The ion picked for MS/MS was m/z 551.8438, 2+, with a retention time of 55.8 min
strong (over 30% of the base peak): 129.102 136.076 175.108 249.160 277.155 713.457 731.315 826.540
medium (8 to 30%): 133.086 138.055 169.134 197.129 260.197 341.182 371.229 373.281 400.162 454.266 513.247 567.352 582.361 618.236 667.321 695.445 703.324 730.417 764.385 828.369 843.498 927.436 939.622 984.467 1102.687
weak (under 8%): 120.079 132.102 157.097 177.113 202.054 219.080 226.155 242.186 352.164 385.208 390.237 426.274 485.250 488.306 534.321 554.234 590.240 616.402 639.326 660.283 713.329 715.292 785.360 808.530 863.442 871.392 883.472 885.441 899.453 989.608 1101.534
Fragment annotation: 132.102 [y1 +L] | 260.197 [y2 +K] | 373.281 [y3 +I] | 488.306 [y4 +D] | 616.402 [y5 +K] | 713.457 [y6 +P] | 826.540 [y7 +L] | 939.622 [y8 +L] | 277.155 [b2 +YL] | 390.237 [b3 +L] | 730.417 [b6 +PKD] | 843.498 [b7 +I] | 242.186 [y2-18] | 695.445 [y6-18] | 808.530 [y7-18] | 249.160 [a2] | 1102.687 [precursor] | 226.155 [PK internal] | 341.182 [PKD internal] | 454.266 [LPKD internal] | 582.361 [PKDIK internal] | 136.076 [immonium Y]
Proposed peptide: YLLPKDIKL [99%]
Precursor error: -6.1 ppm
Share of listed intensity explained: 50%
Cleavages seen: 8 of 8
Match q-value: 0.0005
Taxon: Homo sapiens
Observed mass: 1101.673 Da
Order not fixed by the main ion series: none
Probably co-isolated: AM[+15.9949]FDHIPVGV (2+, m/z 551.27): 175.108 [y2] | 219.080 [b2] | 371.229 [y4] | 618.236 [b5] | 731.315 [b6] | 828.369 [b7] | 883.472 [y8] | 927.436 [b8] | 984.467 [b9]

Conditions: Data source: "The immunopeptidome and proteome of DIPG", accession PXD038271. Organism of origin: Homo sapiens. Conditions of this sample: strain: SU-DIPG35; material: cultured cells; health: diffuse intrinsic pontine glioma; medium: tumor stem medium; extract: HLA-A2 peptide pull-down (BB7.2); method: Q Exactive Plus, nanoLC-MS/MS DDA. There was no protease digestion in this experiment.